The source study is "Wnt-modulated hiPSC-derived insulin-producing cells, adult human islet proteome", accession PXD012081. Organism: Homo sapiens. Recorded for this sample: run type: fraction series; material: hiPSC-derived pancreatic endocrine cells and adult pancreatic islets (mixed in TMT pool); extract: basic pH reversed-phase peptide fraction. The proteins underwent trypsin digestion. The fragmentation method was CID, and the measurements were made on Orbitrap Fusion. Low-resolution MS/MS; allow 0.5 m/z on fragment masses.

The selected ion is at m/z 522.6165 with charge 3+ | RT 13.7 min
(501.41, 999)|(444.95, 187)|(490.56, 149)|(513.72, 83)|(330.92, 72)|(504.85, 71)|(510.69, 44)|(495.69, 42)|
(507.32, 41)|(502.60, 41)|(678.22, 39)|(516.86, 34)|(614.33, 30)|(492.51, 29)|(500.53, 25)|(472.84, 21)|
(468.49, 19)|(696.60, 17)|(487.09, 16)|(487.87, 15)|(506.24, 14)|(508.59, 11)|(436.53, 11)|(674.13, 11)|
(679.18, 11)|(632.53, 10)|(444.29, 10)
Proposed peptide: [TMT6plex]-M[Oxidation]EGDIDK[TMT6plex]QR - 98%
Modified residues: a TMT 6/10/11-plex tag on the N-terminus, oxidation on M1 and a TMT 6/10/11-plex tag on K7 | Calculated monoisotopic mass: 1564.8285 Da | Mass error: -0.5 ppm | Bonds covered: 1 of 8 | Protein match: Ganglioside-induced differentiation-associated protein 2 (GDAP2, Q9NXN4) | Residues: 290-298 | Neutral mass: 1564.828 Da
Fragment ions: {"444.95": "y(5)++ or b(6)-H2O++", "516.86": "prec-H2O+++", "678.22": "b(4)+", "679.18": "b(4)+ isotope"}